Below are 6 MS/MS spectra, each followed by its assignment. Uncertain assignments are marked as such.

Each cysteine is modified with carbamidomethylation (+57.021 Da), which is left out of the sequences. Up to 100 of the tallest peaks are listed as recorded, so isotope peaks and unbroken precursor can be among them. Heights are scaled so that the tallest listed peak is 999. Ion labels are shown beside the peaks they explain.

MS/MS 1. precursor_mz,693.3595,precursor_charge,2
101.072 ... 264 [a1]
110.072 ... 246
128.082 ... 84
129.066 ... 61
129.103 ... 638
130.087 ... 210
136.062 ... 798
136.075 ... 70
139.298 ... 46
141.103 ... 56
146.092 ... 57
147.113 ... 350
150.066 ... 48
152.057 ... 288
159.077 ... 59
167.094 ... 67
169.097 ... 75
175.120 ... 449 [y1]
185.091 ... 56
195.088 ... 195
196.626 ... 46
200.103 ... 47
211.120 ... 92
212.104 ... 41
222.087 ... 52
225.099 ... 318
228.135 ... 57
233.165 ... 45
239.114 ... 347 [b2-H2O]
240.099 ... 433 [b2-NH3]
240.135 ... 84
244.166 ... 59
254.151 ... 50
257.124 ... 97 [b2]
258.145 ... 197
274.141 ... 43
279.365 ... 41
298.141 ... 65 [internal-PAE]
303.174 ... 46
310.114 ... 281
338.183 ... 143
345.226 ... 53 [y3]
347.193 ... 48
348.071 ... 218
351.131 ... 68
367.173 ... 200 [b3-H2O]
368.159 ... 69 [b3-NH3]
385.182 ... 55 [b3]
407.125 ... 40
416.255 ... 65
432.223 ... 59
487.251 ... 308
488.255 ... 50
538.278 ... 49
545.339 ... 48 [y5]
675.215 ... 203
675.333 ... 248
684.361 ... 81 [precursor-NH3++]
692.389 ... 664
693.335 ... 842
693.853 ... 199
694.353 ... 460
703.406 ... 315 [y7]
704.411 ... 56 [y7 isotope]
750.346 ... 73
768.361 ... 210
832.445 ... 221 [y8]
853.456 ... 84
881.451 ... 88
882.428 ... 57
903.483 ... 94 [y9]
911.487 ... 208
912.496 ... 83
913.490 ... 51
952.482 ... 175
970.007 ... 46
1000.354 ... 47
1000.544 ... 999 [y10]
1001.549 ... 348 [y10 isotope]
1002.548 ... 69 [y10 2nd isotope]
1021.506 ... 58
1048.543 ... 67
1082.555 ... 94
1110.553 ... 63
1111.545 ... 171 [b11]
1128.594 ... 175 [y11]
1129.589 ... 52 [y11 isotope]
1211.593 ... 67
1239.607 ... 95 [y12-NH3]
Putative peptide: QQQPAEGTTVAVR picked at isotope +1
Chance of being right: 0.99
Alternative assignments: nothing close
Mods: none
Calculated mass: 1383.7106 Da
Matched intensity: 32%
Protein match: Myb-like domain-containing protein (NCU01991, Q7SFP0)

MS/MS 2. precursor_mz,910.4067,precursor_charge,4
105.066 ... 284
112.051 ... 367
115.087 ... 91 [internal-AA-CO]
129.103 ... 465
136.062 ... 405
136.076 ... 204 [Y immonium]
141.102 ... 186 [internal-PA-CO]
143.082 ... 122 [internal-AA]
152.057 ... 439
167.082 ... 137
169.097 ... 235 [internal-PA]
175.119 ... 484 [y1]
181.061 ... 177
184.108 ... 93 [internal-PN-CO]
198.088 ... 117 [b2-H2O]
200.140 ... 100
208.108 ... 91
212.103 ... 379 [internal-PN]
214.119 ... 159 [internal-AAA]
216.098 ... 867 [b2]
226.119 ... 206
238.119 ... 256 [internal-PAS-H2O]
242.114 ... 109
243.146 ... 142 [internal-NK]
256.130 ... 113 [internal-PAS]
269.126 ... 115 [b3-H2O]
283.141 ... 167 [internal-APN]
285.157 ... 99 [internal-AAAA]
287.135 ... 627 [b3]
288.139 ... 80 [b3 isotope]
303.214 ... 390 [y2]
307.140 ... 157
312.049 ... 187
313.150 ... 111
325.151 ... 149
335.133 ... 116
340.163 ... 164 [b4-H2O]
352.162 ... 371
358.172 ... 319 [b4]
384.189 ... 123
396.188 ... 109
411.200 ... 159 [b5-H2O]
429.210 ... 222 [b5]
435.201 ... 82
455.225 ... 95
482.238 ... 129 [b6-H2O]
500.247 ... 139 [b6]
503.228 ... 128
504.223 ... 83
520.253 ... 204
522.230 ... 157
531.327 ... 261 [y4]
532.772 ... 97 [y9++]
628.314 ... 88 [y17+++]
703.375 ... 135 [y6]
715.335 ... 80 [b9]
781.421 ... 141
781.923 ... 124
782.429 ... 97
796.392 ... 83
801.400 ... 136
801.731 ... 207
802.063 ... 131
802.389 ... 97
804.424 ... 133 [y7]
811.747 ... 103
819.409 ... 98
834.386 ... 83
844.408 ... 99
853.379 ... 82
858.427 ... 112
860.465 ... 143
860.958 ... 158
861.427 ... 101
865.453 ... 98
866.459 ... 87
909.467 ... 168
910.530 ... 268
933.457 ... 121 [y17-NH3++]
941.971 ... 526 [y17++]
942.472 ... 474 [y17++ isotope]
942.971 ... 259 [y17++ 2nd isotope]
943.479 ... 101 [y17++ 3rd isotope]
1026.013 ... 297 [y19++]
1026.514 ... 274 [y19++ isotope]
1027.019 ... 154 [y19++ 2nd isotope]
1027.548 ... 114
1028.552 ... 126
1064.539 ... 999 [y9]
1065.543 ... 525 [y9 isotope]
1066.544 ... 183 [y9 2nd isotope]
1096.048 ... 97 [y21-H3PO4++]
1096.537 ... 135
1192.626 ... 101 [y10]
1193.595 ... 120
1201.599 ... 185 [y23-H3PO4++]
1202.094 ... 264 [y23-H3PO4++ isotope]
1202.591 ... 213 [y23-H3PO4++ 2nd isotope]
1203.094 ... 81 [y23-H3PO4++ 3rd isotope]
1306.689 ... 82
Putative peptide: SQAAAASGASS(ph)PAPNAS(ph)PAPASSAYNKPYTGDVEKR picked at isotope +2
Chance of being right: 0.80
Alternative assignments: SQAAAASGAS(ph)SPAPNAS(ph)PAPASSAYNKPYTGDVEKR picked at isotope +2, 0.15
The peaks do not settle the modification site.
Protein match: Transcription elongation factor (NCU02563, Q7SHQ2)

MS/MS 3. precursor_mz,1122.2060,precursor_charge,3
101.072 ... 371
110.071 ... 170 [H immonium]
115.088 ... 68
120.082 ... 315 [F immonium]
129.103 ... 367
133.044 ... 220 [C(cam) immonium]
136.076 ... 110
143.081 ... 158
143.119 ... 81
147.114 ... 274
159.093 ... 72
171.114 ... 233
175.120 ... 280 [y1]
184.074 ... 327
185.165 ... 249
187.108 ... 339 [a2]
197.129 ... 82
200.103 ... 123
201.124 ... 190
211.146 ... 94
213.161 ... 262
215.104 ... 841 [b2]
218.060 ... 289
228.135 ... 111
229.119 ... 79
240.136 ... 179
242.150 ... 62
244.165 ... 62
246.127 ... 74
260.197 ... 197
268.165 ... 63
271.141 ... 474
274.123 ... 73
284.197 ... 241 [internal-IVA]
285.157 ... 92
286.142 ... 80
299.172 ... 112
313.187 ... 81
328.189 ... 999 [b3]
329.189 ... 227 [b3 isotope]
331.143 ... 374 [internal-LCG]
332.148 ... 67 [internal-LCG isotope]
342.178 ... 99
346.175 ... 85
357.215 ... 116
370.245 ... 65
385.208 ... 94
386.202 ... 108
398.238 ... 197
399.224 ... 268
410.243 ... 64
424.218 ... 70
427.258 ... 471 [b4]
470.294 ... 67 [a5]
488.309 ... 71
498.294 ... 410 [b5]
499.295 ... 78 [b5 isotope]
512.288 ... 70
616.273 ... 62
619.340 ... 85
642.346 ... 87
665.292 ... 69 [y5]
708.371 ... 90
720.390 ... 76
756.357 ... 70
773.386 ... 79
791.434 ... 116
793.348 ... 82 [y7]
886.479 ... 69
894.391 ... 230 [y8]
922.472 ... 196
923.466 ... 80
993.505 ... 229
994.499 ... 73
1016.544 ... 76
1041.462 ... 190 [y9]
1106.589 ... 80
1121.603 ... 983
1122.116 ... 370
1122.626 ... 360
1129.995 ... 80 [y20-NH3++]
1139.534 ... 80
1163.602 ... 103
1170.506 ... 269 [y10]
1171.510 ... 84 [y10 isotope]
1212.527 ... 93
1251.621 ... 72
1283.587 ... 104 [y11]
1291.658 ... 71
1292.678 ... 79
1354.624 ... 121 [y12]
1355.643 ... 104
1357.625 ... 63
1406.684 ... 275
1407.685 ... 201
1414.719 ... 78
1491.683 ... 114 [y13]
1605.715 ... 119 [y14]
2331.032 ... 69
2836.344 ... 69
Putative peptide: DVIVALCGLFNNDDVLNHAIEFTGAEETMR picked at isotope +1
Chance of being right: 0.45
Alternative assignments: DVIVALCGLFN(deam)NDDVLNHAIEFTGAEETMR, 0.20; DVIVALCGLFNN(deam)DDVLNHAIEFTGAEETMR, 0.20; other, 0.15
A deamidated peptide is hard to tell from a heavier isotope of the unmodified one.
Protein match: Homoaconitase, mitochondrial (lys-4, Q870W1)

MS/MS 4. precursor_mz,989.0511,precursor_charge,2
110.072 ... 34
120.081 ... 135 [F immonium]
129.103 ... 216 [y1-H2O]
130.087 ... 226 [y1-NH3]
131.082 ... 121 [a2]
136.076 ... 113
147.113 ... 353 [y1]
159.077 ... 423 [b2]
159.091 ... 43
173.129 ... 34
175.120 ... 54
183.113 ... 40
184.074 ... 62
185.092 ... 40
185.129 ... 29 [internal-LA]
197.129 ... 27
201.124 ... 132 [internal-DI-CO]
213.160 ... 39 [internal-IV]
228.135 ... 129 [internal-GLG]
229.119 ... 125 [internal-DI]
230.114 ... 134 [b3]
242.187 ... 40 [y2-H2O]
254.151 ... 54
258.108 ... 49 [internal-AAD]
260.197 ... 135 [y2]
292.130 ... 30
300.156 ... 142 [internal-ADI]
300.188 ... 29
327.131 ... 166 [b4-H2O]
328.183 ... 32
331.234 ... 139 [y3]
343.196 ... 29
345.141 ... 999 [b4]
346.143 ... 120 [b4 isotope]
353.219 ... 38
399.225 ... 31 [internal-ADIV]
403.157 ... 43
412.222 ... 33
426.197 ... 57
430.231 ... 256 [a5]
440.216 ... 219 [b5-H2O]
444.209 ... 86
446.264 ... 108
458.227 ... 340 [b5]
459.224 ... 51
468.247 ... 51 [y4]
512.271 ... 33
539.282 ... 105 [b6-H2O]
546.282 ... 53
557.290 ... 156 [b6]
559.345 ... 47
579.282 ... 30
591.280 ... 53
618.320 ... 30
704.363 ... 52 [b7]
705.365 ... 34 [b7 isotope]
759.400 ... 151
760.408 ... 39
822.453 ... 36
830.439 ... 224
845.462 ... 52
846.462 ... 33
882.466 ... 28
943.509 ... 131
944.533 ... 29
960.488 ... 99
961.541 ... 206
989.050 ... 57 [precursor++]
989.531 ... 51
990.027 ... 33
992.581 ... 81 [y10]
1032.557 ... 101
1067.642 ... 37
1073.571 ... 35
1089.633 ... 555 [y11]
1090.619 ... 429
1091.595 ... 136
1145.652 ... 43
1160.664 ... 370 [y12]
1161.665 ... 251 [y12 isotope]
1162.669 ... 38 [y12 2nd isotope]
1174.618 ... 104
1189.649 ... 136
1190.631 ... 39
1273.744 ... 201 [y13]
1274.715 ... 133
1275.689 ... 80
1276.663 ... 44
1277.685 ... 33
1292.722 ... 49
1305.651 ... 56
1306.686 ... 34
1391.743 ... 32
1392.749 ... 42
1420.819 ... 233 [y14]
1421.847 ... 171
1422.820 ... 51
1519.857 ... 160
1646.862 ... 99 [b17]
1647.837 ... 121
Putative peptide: SAADIVFLAPGLGAIIDALK plus a sodium ion in place of a proton (+21.982 Da), site not determined
Chance of being right: 0.90
Alternative assignments: nothing close
Protein match: Plasma membrane ATPase (pma-1, P07038)

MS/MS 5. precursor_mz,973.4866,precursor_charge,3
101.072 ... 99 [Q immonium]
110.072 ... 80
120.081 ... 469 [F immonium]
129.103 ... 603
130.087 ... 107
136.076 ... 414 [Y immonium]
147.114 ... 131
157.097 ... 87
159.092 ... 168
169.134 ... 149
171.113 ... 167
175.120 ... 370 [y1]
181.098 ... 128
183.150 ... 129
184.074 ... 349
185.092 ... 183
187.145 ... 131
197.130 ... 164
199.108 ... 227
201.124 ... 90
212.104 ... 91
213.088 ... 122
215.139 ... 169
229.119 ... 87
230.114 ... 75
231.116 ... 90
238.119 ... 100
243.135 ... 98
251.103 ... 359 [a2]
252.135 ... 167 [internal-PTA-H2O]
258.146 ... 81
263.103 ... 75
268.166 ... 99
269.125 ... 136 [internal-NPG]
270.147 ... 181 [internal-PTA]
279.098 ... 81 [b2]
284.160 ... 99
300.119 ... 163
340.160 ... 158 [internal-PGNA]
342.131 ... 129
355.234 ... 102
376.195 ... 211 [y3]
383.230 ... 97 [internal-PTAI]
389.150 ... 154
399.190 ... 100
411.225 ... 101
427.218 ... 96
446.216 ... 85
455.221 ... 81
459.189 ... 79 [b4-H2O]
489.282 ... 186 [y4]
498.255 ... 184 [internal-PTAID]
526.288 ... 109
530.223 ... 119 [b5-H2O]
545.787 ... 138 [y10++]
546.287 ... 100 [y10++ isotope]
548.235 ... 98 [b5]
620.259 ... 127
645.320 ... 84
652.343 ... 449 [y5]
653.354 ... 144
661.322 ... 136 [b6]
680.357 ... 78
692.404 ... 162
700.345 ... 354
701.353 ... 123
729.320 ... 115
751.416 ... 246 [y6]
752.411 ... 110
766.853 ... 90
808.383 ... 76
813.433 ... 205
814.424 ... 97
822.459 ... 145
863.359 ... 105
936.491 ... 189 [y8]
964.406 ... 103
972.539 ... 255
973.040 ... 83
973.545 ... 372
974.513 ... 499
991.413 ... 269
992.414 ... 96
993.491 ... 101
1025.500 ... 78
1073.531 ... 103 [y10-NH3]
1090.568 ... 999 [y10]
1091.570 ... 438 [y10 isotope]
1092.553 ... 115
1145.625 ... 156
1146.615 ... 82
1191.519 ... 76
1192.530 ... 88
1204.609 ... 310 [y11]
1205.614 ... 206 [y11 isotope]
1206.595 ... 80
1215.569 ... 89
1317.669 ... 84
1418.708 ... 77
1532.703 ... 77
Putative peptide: DYPTAIDFYTQALTLNPGNAVYLSNR picked at isotope +1
Chance of being right: 0.95
Alternative assignments: nothing close
Mods: none
Calculated mass: 2916.4294 Da
Matched intensity: 40%
Protein match: Hsc70 cochaperone (NCU10273, A7UWE4)

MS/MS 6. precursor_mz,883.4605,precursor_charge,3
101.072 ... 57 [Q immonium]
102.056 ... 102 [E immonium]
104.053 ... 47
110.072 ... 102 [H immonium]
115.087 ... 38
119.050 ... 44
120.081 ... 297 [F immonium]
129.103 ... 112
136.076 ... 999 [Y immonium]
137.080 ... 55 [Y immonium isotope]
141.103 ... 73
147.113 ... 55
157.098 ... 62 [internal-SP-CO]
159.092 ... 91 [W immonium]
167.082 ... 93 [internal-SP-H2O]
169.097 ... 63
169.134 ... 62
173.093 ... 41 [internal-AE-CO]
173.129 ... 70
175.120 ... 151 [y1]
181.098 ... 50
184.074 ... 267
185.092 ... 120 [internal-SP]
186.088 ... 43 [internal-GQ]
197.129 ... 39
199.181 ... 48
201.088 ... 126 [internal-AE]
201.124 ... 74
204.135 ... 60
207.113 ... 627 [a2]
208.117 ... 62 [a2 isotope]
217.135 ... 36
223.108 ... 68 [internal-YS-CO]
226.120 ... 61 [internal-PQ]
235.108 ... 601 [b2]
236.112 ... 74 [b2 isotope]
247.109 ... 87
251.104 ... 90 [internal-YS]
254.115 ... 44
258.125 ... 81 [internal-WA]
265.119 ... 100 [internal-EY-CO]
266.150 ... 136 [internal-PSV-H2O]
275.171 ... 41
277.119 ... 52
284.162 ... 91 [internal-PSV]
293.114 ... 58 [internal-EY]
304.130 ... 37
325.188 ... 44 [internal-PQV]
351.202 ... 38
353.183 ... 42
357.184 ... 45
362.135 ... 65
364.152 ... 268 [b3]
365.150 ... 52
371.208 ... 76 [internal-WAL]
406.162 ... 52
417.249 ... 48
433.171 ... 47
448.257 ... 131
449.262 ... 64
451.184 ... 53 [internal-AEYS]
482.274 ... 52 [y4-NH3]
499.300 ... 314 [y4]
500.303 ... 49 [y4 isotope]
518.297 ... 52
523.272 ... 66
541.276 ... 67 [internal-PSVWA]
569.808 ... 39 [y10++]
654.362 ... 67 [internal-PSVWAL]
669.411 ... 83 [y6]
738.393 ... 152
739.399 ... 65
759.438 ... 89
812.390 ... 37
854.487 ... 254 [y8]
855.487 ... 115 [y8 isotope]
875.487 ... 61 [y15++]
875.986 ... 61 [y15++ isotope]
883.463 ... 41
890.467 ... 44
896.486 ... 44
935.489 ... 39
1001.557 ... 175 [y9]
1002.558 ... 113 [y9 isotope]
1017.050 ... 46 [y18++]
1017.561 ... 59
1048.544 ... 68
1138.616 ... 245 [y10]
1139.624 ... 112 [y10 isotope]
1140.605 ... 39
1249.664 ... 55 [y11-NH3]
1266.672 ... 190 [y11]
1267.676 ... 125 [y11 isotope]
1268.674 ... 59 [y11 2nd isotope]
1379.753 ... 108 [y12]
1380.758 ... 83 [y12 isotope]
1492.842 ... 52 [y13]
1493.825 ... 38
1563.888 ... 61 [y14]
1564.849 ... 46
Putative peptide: YAEYSPSVWALIQHFGQGLPQVR picked at isotope +2
Chance of being right: 0.95
Alternative assignments: nothing close
Mods: none
Calculated mass: 2645.3391 Da
Matched intensity: 72%
Protein match: UDP-glucose:glycoprotein glucosyltransferase (NCU02349, Q7S407)

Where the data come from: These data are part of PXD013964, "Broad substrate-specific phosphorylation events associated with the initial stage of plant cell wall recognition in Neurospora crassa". Sample: Neurospora crassa. The study asks how Neurospora crassa changes protein phosphorylation in the first minutes after sensing plant cell wall-related sugars. Sucrose-grown wild-type mycelium was starved briefly, then shifted for 2 min to D-galacturonic acid plus L-rhamnose, D-glucose, D-xylose, cellobiose or glucomannodextrins, or kept for 1 h without carbon, with 4 biological replicates. Global proteome and IMAC-enriched phosphoproteome were measured label-free. Digested with trypsin. Measured on Q Exactive.